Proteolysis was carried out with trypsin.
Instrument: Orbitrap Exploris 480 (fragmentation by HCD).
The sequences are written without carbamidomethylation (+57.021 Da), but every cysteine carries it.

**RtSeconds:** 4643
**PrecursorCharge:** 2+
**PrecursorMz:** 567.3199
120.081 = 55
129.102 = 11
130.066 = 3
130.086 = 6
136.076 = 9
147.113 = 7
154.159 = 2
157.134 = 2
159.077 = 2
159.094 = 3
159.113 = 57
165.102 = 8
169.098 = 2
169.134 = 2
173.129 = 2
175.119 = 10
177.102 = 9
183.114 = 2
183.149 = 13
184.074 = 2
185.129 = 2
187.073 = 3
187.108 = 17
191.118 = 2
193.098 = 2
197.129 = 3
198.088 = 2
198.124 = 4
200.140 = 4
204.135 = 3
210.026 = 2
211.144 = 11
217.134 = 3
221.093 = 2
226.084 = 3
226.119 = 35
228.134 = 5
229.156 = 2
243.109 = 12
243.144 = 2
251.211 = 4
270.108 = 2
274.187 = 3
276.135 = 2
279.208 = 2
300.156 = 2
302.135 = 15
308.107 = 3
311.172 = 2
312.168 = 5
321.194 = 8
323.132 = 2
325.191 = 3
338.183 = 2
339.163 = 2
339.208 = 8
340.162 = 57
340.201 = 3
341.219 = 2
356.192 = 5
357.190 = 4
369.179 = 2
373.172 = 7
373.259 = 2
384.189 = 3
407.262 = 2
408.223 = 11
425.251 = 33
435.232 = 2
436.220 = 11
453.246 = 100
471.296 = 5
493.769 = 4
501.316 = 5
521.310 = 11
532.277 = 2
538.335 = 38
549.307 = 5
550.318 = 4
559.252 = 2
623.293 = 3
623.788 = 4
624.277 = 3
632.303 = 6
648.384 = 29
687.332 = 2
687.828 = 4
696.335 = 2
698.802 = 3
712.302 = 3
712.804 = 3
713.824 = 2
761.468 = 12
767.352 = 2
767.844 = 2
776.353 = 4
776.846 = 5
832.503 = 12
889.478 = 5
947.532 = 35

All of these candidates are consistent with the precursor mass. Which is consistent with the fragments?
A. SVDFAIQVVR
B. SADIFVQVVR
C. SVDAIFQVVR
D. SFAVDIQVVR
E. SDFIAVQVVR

C
Looking at matched b and y ions, we get 8 for A, 5 for B, 11 for C, 4 for D and 4 for E.

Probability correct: 0.99
Peak assignments: 120.08 -> Imm-F, 159.11 -> a2, 169.10 -> b2-H2O, 175.12 -> y1, 187.11 -> b2, 274.19 -> y2, 300.16 -> internal-DAI, 302.14 -> b3, 373.17 -> b4, 373.26 -> y3, 501.32 -> y4, 648.38 -> y5, 761.47 -> y6, 832.50 -> y7, 947.53 -> y8